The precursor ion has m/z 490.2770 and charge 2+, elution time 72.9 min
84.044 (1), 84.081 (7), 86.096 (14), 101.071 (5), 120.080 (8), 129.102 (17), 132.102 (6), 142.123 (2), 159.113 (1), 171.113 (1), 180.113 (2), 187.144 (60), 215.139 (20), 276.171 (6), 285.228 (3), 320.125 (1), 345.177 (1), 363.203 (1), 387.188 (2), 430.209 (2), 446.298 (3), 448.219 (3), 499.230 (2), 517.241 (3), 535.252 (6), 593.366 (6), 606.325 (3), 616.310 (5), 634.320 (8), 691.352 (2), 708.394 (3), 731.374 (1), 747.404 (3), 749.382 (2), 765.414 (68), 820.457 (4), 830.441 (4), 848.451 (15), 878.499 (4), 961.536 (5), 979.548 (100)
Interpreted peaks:
y1+ 132.102
y4+ 446.298
y5+ 593.366
y6+ 708.394
y7+ 765.414
y8+ 878.499
b2+ 215.139
b4+ 387.188
b7+ 749.382
b8+ 848.451
y7-H2O+ 747.404
b7-H2O+ 731.374
b8-H2O+ 830.441
a2+ 187.144
a8+ 820.457
precursor+ 979.548
int LG 171.113
int FK 276.171
int GDF 320.125
int FKS 363.203
int GDFK 448.219
imm(K-NH3) 84.081
imm(L/I) 86.096
imm(F) 120.080
Candidates:
  TLGDFKSVL (99%)
Modified residues: none
Calculated monoisotopic mass: 978.5386 Da
Error: +0.9 ppm
Share of listed intensity explained: 83%
Cleavages seen: 7 of 8
Protein: Segment polarity protein dishevelled homolog DVL-2 (DVL2, O14641)
Species: Homo sapiens
Residues whose order the peaks leave open: K6-S7

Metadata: Sample organism: Homo sapiens. Digestion: none; peptides measured without protease treatment. The peptides were measured on Orbitrap Fusion.